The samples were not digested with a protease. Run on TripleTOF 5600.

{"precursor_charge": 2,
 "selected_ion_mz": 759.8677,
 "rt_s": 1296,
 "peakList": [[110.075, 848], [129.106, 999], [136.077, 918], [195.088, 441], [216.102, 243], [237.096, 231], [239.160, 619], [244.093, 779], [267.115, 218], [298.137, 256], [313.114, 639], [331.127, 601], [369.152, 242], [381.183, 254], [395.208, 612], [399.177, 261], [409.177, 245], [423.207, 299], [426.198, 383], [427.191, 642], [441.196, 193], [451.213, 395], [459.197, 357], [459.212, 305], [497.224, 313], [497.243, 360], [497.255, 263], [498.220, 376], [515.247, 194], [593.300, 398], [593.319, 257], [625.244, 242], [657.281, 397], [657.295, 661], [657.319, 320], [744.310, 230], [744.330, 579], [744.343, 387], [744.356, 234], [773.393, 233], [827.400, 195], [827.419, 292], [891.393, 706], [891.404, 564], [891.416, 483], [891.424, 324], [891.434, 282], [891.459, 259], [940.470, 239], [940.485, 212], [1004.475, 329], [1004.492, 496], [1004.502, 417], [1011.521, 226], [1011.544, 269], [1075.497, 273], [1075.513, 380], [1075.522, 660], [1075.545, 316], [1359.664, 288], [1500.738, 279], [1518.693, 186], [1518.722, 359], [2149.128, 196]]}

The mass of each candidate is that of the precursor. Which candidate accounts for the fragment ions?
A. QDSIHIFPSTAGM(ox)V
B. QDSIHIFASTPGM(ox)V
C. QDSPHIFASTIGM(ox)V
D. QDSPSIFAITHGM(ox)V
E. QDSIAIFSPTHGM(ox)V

E; QDSIAIFSPTHGM(ox)V. Matches among the b and y ions: 3 for A, 3 for B, 2 for C, 6 for D and 9 for E.

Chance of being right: 0.99
Ions assigned: 244.093 = b2, 657.295 = y6, 1075.522 = y10, 427.191 = b4-NH3, 313.114 = b3-H2O, 395.208 = y4-CH4SO, 331.127 = b3, 744.330 = y7, 891.404 = y8, 1004.492 = y9, 593.300 = y6-CH4SO, 426.198 = b4-H2O, 498.220 = b5-NH3, 497.243 = b5-H2O, 1518.722 = p, 459.197 = y4, 216.102 = a2, 1011.521 = y10-CH4SO, 940.485 = y9-CH4SO, 827.400 = y8-CH4SO, 515.247 = b5, 441.196 = y4-H2O